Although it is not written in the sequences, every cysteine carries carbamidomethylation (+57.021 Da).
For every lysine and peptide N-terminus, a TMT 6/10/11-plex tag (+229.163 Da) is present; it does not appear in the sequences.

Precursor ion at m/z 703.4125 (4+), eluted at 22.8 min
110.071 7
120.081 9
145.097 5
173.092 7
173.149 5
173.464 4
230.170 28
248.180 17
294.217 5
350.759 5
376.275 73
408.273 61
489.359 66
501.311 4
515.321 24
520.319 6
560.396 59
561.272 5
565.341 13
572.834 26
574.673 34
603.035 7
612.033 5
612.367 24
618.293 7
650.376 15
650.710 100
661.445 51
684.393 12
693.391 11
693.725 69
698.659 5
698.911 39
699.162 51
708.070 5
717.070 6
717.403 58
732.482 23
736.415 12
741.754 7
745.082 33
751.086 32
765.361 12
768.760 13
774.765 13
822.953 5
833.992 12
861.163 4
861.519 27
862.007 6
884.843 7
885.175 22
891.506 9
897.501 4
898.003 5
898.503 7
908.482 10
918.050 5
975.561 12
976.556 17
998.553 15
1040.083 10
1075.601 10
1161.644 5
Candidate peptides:
1) KLDVDDKGYIDEATAIK, probability 99%
Modified residues: only the fixed ones; Theoretical neutral mass: 2809.6249 Da; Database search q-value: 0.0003; Protein match: Fimbrin (CTHT_0045270, G0S9B9); Protein positions: 29-45; Measured neutral mass: 2809.621 Da; Stretches of unproven order: V4-D5
Assigned peaks:
145.097,internal AT-CO
173.092,internal AT
230.170,cleaved tag
294.217,b1++
350.759,b2++
376.275,y1
408.273,b3++
489.359,y2
501.311,b7+++
515.321,b5++
520.319,b8+++
560.396,y3
572.834,b6++
574.673,b9+++
612.367,b10+++
650.710,b11+++
661.445,y4
693.725,b12+++
698.911,prec-H2O++++
699.162,prec-NH3++++
717.403,b13+++
732.482,y5
751.086,b14+++
774.765,b15+++
833.992,y11++
861.519,y6
891.506,y12++
918.050,b10++
975.561,b11++
976.556,y7
998.553,y14++
1040.083,b12++
1075.601,b13++
1161.644,b15++

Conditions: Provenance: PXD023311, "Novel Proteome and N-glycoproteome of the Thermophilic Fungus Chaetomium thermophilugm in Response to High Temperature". Sample source (organism): Thermochaetoides thermophila. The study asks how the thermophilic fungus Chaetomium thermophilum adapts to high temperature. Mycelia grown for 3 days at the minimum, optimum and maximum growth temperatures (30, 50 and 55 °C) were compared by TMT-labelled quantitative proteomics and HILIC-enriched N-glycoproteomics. Proteins were proteolysed with trypsin. The peptide ions were fragmented by HCD; the mass spectrometer was Q Exactive Plus.